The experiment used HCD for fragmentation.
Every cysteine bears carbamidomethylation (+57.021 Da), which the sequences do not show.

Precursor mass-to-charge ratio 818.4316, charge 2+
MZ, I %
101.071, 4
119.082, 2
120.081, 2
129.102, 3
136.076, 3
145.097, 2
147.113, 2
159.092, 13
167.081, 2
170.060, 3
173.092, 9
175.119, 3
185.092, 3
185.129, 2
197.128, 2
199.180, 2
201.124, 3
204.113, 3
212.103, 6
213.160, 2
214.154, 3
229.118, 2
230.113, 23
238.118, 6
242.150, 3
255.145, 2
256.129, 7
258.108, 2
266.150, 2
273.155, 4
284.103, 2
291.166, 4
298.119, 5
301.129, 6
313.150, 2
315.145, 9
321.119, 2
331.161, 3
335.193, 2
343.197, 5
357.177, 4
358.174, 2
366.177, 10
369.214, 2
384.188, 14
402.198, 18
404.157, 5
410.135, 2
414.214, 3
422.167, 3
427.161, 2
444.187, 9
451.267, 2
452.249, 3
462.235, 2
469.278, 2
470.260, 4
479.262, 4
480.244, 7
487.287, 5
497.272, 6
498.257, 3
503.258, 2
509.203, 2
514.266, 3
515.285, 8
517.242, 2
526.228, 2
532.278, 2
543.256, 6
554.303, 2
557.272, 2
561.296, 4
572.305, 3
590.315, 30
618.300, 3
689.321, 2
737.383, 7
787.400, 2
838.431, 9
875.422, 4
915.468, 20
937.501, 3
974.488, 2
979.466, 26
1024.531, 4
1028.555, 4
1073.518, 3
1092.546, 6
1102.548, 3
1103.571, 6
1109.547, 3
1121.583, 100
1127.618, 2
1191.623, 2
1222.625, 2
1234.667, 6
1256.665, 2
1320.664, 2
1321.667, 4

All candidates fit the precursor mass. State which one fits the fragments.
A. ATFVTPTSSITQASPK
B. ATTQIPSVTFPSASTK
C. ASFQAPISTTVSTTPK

Selected: B, ATTQIPSVTFPSASTK. Matched b and y ion counts: 2 for A, 13 for B and 2 for C.

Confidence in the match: confident
What each peak is: 101.07 imm Q, 120.08 imm F, 129.10 y1-H2O, 145.10 a2, 147.11 y1, 167.08 PS-H2O internal, 173.09 b2, 185.09 PS internal, 201.12 VT internal, 212.10 TQ-H2O internal, 214.15 QI-CO internal, 230.11 TQ internal, 242.15 QI internal, 256.13 b3-H2O, 313.15 TTQ-H2O internal, 331.16 TTQ internal, 335.19 y3, 343.20 TQI internal, 384.19 b4-H2O, 402.20 b4, 487.29 a5, 497.27 b5-H2O, 498.26 b5-NH3, 515.29 b5, 532.28 PSVTF internal, 561.30 y11^2, 572.31 y6-H2O, 590.32 y6, 737.38 y7, 838.43 y8, 937.50 y9, 1024.53 y10, 1103.57 y11-H2O, 1121.58 y11, 1234.67 y12